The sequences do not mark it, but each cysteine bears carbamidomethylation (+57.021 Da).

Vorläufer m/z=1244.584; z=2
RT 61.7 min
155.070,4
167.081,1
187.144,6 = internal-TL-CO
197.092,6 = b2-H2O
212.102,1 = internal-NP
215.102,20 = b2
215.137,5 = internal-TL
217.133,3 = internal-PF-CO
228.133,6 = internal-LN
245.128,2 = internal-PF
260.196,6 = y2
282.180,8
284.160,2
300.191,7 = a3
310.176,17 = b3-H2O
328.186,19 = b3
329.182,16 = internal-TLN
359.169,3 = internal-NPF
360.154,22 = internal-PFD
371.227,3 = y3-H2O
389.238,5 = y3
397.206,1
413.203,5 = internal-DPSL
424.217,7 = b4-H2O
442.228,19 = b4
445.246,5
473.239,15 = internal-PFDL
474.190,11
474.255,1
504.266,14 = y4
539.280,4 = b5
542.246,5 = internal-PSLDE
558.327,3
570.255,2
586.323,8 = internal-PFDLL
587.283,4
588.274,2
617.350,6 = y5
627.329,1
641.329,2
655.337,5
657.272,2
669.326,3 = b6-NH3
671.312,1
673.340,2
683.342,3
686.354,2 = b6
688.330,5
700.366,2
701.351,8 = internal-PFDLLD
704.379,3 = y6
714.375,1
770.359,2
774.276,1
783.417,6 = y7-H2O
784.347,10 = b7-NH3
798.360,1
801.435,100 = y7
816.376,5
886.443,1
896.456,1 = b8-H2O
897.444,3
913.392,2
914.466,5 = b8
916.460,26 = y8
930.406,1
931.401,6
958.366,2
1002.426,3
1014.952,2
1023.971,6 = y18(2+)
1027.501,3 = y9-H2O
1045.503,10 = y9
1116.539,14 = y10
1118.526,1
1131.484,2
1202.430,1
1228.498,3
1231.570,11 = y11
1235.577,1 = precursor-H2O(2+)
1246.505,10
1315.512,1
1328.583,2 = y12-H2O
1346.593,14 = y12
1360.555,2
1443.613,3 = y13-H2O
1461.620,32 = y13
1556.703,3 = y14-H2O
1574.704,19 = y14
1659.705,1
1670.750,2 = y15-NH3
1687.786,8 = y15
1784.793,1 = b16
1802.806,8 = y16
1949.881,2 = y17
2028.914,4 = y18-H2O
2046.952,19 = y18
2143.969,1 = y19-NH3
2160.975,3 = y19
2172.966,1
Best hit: (ac)-ATLNPFDLLDDDAEDPSLDELK
Probability correct: 0.99
Other candidates: n/a
Formula: C108H166N24O43
Cleavages seen: 19 of 21
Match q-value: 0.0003
Neutral mass: 2487.153 Da

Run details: Species sampled: Nicotiana benthamiana. Sample details: material: leaf; treatment: vehicle (DMSO). Proteins were proteolysed with trypsin. Instrument: Q Exactive, HCD.